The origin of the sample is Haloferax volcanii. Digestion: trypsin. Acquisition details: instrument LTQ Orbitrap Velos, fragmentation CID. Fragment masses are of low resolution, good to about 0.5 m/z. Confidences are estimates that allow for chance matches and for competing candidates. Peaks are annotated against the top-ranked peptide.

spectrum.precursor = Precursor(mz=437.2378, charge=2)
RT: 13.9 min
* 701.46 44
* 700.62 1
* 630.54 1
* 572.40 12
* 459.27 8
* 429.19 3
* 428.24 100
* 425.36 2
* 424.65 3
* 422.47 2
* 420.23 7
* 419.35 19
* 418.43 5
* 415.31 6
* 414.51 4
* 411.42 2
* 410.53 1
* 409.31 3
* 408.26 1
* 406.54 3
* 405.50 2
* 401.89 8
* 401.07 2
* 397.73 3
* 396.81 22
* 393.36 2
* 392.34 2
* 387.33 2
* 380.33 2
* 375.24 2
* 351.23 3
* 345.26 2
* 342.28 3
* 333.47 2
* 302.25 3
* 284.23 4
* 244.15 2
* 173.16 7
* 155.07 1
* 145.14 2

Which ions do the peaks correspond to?
mz,ion
244.15,y2 +PK
345.26,y3 +T
459.27,y4 +N
572.40,y5 +I
701.46,y6 +E
351.23,y6^2
401.89,y7^2 +T
173.16,b2 +AT
302.25,b3 +E
415.31,b4 +I
284.23,b3-H2O
428.24,parent-H2O^2

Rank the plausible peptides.
* ATEINTPK (0.99)

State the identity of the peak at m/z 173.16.
m/z 173.16 is labelled b2, which refers to the first 2 residues (AT), charge 1+.

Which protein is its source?
Aspartate--tRNA(Asp/Asn) ligase (aspS, O24822), residues 153 to 160.

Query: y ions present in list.
y2, y3, y4, y5, y6 and y7.

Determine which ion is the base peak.
You are looking at parent-H2O^2 at m/z 428.24, which corresponds to the whole peptide after loss of water.